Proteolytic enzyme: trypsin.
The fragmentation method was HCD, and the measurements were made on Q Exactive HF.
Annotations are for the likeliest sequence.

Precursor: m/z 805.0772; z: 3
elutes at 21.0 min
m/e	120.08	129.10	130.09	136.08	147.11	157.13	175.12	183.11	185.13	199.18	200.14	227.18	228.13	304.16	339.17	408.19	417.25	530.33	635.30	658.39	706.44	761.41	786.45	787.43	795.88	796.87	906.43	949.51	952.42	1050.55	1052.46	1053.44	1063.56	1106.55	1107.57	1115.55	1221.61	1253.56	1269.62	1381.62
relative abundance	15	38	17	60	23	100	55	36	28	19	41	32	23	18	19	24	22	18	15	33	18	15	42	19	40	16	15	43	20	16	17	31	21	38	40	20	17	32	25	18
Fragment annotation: immonium Y = 136.08 | a2 = 157.13 | y1 = 175.12 | b2 = 185.13 | internal IL-CO = 199.18 | internal IN-CO = 200.14 | internal IL = 227.18 | internal IN = 228.13 | y2 = 304.16 | y3 = 417.25 | y4 = 530.33 | y5 = 658.39 | y6 = 786.45 | y7 = 949.51 | y8 = 1050.55 | b10 = 1063.56 | y19-NH3^2 = 1106.55 | y9 = 1107.57 | y10 = 1221.61
Putative peptide: AINDAINHTIENGTYQQILER
How sure: 0.99
Modifications: none
Elemental formula: C103H165N31O36
Calculated mass: 2412.2034 Da
Matched intensity: 58%
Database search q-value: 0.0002